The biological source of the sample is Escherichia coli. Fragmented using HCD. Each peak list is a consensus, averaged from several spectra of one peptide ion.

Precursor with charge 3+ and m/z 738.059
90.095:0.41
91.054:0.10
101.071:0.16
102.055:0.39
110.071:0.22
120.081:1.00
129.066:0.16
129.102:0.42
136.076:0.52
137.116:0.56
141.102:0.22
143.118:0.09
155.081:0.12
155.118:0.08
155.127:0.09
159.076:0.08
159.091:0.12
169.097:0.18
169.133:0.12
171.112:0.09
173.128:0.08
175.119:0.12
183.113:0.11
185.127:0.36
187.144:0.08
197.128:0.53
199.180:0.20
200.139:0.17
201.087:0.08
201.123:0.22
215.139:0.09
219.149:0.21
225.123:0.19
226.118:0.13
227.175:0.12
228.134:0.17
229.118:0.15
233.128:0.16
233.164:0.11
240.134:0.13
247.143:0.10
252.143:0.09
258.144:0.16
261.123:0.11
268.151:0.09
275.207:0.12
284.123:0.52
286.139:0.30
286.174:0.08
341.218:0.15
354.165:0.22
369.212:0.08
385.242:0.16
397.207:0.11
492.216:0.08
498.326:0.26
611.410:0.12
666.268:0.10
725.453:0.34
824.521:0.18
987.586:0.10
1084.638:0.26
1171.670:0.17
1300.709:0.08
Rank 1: DGIFVEDK(+8)ESPYVNLIVTR(+10) [0.98]
Mods: a heavy SILAC label on K8 and a heavy SILAC label on R19
Molecular formula: C87[13C]12H156N18[15N]6O32
Bond coverage: 12 of 18
Fragment assignments:
- y1, 185.127
- y2, 286.174
- y3, 385.242
- y4, 498.326
- y5, 611.410
- y6, 725.453
- y7, 824.521
- y8, 987.586
- y9, 1084.638
- y10, 1171.670
- y11, 1300.709
- b3, 286.139
- a3, 258.144
- internal NLI, 341.218
- imm E, 102.055
- imm F, 120.081
- imm Y, 136.076